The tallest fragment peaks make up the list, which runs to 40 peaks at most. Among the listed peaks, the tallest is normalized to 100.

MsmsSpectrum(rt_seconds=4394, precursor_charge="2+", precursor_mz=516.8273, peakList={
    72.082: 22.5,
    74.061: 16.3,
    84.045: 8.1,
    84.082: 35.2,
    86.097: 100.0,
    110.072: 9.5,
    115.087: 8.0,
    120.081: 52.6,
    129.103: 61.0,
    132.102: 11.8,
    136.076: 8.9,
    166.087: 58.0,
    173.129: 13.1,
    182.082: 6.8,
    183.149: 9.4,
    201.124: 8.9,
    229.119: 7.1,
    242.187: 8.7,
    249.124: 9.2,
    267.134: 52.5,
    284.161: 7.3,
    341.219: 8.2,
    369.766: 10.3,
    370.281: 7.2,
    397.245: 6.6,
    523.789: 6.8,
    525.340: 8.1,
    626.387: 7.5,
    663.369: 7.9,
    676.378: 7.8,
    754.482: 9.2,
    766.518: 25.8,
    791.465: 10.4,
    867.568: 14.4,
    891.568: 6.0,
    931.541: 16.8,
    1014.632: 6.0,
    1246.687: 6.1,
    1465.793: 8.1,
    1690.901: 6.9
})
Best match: KIKPVSLTF
Probability: 99%
Alternatives: none
PTMs: none | Molecular formula: C50H85N11O12 | Calculated monoisotopic mass: 1031.6379 Da | Share of listed intensity explained: 66% | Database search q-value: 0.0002 | Protein's organism: Homo sapiens | Measured neutral mass: 1031.640 Da | Order not fixed by the main ion series: K1-I2, P4-L7
What each peak is: {"166.09": "y(1)", "267.13": "y(2)", "663.37": "y(6)", "791.47": "y(7)", "242.19": "b(2)", "370.28": "b(3)", "766.52": "b(7)", "867.57": "b(8)", "249.12": "y(2)-H2O", "173.13": "internal SL-CO", "201.12": "internal SL", "284.16": "internal PVS", "397.25": "internal PVSL", "72.08": "immonium V", "74.06": "immonium T", "84.08": "immonium K-NH3", "86.10": "immonium L/I", "120.08": "immonium F"}

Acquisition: The sample analysed here came from Homo sapiens. Survey of the MHC class I immunopeptidome of primary high-grade serous ovarian cancer tumors to find tumor-specific antigens, including those from non-exonic and aberrantly expressed sequences. Each tumor was analysed separately, with some tumors injected twice; there are no treatment or control groups. Sample details: material: ovarian tumor tissue; clinical group: high-grade serous ovarian carcinoma; extract: MHC class I immunoprecipitated peptides (W6/32). Digestion enzyme: none used. The mass spectrometer was Q Exactive HF.